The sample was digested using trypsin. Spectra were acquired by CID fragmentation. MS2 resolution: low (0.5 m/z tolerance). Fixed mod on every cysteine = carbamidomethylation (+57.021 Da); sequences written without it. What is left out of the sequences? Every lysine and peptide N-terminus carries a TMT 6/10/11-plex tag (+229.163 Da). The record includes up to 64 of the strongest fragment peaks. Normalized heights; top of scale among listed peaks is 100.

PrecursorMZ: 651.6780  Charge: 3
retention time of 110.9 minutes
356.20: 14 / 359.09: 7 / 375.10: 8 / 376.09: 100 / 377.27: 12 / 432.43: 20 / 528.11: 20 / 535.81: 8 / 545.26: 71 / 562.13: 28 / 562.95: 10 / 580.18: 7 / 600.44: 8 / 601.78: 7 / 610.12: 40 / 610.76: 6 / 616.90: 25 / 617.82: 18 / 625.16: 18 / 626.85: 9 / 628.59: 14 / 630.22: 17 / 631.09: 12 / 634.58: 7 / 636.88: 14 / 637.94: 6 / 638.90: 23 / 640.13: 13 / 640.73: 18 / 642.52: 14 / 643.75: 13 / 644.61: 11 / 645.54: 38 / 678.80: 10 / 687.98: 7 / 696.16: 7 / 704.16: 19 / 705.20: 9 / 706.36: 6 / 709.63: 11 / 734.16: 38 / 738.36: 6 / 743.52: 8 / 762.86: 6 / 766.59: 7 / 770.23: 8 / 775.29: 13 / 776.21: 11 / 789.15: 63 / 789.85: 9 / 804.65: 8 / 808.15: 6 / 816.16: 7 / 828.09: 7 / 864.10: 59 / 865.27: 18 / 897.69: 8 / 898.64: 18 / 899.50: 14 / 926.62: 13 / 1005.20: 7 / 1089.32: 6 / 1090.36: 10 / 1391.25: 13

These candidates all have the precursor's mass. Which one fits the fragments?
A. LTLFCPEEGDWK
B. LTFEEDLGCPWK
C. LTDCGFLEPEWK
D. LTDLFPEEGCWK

Candidate A, LTLFCPEEGDWK. The b and y ion matches total 11 for A, 4 for B, 5 for C and 3 for D.

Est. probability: 99%
Peaks accounted for: 376.09: y_1 | 545.26: y_7^2 | 789.15: b_11^2 | 864.10: b_5 | 610.12: b_8^2 | 734.16: y_4 | 645.54: p-H2O^3 | 562.13: y_2 | 638.90: b_9^2 | 704.16: b_4 | 865.27: b_5 13C | 625.16: y_8^2 | 377.27: y_1 13C | 562.95: y_2 13C | 1090.36: b_7 | 705.20: b_4 13C | 359.09: y_1-NH3 | 696.16: b_10^2 | 1089.32: y_7